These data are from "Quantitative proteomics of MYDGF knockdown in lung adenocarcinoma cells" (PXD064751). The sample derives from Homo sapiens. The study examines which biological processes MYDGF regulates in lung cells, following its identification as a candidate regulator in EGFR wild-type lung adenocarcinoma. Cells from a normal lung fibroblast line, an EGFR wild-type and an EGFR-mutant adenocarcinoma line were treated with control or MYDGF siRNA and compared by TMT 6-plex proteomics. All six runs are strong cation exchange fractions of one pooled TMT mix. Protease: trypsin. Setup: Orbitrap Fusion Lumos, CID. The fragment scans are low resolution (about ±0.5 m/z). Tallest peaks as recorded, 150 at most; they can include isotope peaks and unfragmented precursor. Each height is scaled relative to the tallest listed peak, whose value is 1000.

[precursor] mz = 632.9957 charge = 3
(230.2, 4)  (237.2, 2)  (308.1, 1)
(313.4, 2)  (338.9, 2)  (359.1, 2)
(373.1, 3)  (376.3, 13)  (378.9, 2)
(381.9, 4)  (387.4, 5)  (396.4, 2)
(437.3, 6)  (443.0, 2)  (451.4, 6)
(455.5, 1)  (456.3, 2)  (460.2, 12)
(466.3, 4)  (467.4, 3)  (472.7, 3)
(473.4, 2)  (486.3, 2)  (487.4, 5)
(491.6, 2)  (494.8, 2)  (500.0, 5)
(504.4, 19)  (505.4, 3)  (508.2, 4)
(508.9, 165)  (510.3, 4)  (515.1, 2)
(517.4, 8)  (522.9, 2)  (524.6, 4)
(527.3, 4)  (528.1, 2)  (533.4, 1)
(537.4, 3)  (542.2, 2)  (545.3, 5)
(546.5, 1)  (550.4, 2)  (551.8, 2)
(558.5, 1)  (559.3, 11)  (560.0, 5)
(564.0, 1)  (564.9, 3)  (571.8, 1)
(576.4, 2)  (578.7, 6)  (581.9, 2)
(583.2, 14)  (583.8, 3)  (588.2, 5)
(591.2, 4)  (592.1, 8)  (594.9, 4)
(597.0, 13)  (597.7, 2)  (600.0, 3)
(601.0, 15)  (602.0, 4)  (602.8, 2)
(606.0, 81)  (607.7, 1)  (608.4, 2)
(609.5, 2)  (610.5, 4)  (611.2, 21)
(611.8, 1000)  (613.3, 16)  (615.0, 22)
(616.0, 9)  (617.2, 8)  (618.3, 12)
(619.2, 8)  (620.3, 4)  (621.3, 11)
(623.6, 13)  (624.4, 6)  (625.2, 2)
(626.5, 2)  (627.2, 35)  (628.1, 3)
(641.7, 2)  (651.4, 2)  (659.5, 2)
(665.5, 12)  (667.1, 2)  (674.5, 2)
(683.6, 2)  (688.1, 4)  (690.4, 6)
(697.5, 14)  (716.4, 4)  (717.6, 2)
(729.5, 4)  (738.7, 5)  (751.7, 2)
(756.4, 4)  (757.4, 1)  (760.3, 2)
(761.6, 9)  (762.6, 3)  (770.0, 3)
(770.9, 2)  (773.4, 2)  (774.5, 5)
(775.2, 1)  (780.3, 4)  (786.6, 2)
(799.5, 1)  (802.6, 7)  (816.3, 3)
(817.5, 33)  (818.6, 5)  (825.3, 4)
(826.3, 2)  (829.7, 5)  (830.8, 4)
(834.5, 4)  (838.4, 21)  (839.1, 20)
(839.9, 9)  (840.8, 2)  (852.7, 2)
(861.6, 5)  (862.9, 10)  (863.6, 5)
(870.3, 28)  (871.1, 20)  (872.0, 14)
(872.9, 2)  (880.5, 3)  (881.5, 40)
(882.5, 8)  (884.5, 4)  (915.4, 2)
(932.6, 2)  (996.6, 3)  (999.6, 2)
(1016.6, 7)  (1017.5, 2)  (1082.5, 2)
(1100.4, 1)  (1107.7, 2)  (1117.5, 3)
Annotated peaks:
| m/z | ion |
|---|---|
| 881.5 | y5 |
| 508.9 | b6^2+ |
| 627.2 | precursor-H2O^3+ |
| 882.5 | y5 iso1 |
Putative peptide: [TMT6plex]-SRWNQDTM[Oxidation]EQK[TMT6plex], 90%
Mods: a TMT 6/10/11-plex tag on the N-terminus, oxidation on M8 and a TMT 6/10/11-plex tag on K11 | Calculated monoisotopic mass: 1895.9565 Da | Precursor mass error: +4.6 ppm | Matched intensity: 12% | Order not shown by the fragments: S1-D6, T7-K11